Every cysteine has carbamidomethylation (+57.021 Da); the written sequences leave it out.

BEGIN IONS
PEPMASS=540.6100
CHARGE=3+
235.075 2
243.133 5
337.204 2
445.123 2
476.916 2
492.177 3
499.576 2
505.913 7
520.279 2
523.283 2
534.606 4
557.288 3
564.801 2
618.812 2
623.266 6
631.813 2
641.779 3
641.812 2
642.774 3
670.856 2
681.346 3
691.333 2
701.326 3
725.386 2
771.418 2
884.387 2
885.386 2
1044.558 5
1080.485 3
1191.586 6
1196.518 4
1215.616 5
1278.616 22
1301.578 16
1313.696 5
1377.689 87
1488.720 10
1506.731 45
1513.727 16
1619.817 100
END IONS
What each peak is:
235.075  internal-SM[Oxidation]
243.133  b2
534.606  prec-H2O+++
557.288  y4
771.418  y5
1044.558  y8
1191.586  y9
1278.616  y10
1313.696  y11-CH4SO
1377.689  y11
1488.720  y12-H2O
1506.731  y12
1619.817  prec
Call: IEVSM[Oxidation]SSVK[hydroxyisobutyryl]CLHK 90%
Mods: oxidation on M5 and hydroxyisobutyrylation on K9
Share of listed intensity explained: 75%
Organism: Mus musculus
Observed mass: 1618.808 Da

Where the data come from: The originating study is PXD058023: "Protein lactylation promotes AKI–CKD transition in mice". Sample source (organism): Mus musculus. Sample conditions: material: kidney. The digest was prepared with trypsin. Tandem mass spectra were obtained on timsTOF Pro. Fragments with a clear isotope pattern were recalculated as singly charged ions.